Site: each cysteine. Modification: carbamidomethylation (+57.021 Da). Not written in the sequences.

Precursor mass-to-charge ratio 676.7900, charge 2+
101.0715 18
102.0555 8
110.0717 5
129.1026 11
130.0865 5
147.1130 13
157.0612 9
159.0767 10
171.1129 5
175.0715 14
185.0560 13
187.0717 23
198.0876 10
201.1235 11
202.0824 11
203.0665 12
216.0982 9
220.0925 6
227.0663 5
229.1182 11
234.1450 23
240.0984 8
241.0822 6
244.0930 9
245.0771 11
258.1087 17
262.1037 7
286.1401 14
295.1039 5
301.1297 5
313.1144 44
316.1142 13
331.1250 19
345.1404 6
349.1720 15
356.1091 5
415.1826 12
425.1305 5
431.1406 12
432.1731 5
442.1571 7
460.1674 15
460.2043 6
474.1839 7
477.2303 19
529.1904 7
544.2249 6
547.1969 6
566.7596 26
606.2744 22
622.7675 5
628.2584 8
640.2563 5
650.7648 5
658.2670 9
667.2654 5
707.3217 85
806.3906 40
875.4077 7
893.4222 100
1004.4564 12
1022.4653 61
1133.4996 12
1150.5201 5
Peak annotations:
147.1130: y1 +K
234.1450: y2 +S
349.1720: y3 +D
477.2303: y4 +Q
606.2744: y5 +E
707.3217: y6 +T
806.3906: y7 +V
893.4222: y8 +S
1022.4653: y9 +E
1150.5201: y10 +Q
203.0665: b2 +N[+0.9840]S
331.1250: b3 +Q
460.1674: b4 +E
547.1969: b5 +S
129.1026: y1-H2O
130.0865: y1-NH3
460.2043: y4-NH3
875.4077: y8-H2O
1004.4564: y9-H2O
1133.4996: y10-NH3
566.7596: y10-H2O++
185.0560: b2-H2O
313.1144: b3-H2O
442.1571: b4-H2O
529.1904: b5-H2O
628.2584: b6-H2O
175.0715: a2
432.1731: a4
198.0876: SQ-H2O internal
201.1235: VT internal
216.0982: SQ internal
240.0984: QE-H2O internal
244.0930: QD internal
258.1087: QE internal
345.1404: SQE internal
474.1839: TEQD internal
101.0715: Imm-Q
102.0555: Imm-E
Top candidate: N[+0.9840]SQESVTEQDSK
Confidence: 90%
PTMs: deamidation on N1
Calculated mass: 1351.5739 Da
Error: -6.3 ppm
Bonds covered: 10 of 11
Precursor neutral mass: 1351.565 Da
Order taken from the database: N1-S2

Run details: Source organism: Homo sapiens. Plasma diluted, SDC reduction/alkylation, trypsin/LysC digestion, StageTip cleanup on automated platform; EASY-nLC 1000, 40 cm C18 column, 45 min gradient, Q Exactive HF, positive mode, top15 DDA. The method of fragmentation was HCD.